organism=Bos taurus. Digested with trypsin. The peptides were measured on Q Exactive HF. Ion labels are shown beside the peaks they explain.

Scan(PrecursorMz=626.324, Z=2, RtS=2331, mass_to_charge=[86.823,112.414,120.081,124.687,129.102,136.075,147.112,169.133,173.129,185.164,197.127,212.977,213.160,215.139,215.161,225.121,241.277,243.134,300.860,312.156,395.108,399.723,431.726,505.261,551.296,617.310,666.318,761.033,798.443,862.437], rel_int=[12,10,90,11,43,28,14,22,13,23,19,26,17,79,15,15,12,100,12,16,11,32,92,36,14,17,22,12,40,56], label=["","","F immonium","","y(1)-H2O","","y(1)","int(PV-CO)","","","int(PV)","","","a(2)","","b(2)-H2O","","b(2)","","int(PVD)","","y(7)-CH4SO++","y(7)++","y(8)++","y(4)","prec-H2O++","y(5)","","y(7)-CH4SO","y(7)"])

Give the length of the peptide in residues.
Length: 10 residues.

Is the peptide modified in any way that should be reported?
Yes, the following: oxidation on M8.

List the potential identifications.
ELFPVDTM(ox)RK - high, 99%

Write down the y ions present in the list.
y1, y4, y5, y7 and y8.

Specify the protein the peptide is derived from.
Isobutyryl-CoA dehydrogenase, mitochondrial (ACAD8, Q0NXR6), residues 72 to 81.